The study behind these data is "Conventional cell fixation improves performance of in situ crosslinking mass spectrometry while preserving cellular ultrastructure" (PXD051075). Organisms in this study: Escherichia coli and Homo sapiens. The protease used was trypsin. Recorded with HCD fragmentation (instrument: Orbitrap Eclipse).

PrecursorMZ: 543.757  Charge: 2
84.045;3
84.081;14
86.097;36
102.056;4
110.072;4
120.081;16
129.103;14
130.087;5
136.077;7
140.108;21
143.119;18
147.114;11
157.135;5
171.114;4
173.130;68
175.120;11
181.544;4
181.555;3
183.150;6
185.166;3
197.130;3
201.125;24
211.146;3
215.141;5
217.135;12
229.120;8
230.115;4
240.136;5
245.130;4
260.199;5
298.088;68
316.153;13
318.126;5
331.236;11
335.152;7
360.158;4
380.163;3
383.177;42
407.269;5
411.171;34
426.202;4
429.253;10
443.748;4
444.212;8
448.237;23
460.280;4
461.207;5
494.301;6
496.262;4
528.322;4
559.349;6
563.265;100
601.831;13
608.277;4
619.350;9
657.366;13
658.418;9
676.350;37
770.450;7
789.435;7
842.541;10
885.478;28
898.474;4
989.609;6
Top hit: C(+39.99)GPLIDLC(+57.02)R
Match probability: 75%
Fragment assignments: 175.120 is y1 +R | 335.152 is y2 +C(+57.02) | 448.237 is y3 +L | 563.265 is y4 +D | 676.350 is y5 +I | 789.435 is y6 +L | 443.748 is y7++ +P | 298.088 is b3 +C(+39.99)GP | 411.171 is b4 +L | 318.126 is y2-NH3 | 383.177 is a4 | 86.097 is Imm-L/I